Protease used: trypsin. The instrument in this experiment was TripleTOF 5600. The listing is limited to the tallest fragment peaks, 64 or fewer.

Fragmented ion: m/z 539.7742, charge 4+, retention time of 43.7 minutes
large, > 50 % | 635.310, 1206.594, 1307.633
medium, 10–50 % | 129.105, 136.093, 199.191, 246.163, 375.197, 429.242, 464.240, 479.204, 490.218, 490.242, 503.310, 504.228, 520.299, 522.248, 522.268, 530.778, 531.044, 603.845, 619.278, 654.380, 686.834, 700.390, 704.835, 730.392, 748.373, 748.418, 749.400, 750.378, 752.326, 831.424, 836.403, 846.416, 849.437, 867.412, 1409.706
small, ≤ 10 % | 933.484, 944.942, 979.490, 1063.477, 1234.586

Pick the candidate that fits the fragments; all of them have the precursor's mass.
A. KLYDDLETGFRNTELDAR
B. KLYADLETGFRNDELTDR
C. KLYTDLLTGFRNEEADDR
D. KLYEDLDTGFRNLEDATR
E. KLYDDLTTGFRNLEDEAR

Best fit: E
Matched b and y fragment ions: 4 for A, 1 for B, 0 for C, 0 for D and 11 for E.

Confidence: high, 99%
Marked peaks:
246.163,y2
375.197,y3
490.218,y4
619.278,y5
846.416,y7
1206.594,y10
1307.633,y11
704.835,y12^2
635.310,b5
748.373,b6
849.437,b7
867.412,y15-18^2
730.392,b6-18
831.424,b7-18
933.484,b8-17